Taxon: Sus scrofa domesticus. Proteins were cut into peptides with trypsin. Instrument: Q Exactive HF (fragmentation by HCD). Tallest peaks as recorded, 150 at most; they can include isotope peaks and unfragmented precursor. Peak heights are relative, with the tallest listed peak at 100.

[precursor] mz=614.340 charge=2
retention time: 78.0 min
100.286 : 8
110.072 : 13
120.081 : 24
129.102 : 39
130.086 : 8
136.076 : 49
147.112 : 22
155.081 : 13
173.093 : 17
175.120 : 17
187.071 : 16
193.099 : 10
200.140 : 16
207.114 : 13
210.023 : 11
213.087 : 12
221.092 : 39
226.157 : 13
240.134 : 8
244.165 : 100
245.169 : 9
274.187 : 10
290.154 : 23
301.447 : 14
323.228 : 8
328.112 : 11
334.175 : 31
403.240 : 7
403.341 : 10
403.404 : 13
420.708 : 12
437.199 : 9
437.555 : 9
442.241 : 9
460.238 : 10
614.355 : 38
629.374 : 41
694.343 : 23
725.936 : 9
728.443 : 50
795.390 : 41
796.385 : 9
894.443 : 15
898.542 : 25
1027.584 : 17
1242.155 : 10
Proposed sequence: EAEGLVQQVVR, probability 0.99
Modifications: none
Elemental formula: C52H90N16O18
Theoretical neutral mass: 1226.6619 Da
Intensity explained: 19%
Bond coverage: 6 of 10
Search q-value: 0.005
Measured neutral mass: 1226.665 Da
Residues whose order the peaks leave open: E1-A2, G4-L5, Q7-V9
Peak assignments:
175.120	y1+
274.187	y2+
629.374	y5+
728.443	y6+
898.542	y8+
1027.584	y9+
173.093	a2+
Probable co-eluting peptide: YGLVTYATDPK (2+, m/z 614.32): y1+ 147.112, b2+ 221.092, y2+ 244.165, b3+ 334.175, y4+ 460.238, y6+ 694.343, y7+ 795.390